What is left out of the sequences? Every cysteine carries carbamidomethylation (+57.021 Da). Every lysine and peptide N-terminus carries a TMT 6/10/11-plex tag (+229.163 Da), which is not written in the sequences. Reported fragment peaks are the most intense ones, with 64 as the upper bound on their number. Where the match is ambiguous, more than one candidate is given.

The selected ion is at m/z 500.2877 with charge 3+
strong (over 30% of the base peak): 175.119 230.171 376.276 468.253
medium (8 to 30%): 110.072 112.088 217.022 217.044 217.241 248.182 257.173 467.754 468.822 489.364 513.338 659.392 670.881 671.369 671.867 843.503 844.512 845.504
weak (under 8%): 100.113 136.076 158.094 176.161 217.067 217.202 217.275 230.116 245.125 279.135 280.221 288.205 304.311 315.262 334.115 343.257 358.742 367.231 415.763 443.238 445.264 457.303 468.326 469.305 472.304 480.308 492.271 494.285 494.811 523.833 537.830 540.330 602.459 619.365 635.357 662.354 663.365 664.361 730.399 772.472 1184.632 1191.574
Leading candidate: KENLMYSR (confidence 0.90)
Monoisotopic mass: 1497.8379 Da | Precursor mass error: +2.2 ppm | Taxon: Rattus norvegicus | Observed mass: 1497.841 Da | Residues the ladder does not order: K1-E2
Ion assignments: R-NH3 immonium = 112.088, Y immonium = 136.076, y1-NH3 = 158.094, y1 = 175.119, intact tag = 230.171, y2-NH3 = 245.125, b2++ = 358.742, b3++ = 415.763, b4++ = 472.304, prec-H2O+++ = 494.285, b5++ = 537.830, b6++ = 619.365

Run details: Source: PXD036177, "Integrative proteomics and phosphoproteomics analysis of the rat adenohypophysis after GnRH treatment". This sample is of Rattus norvegicus origin. Recorded for this sample: material: adenohypophysis; multiplexed conditions: negative control and GnRH (gonadorelin) treated. Protein cleavage by trypsin. The spectra come from Q Exactive HF, and fragmentation was by HCD.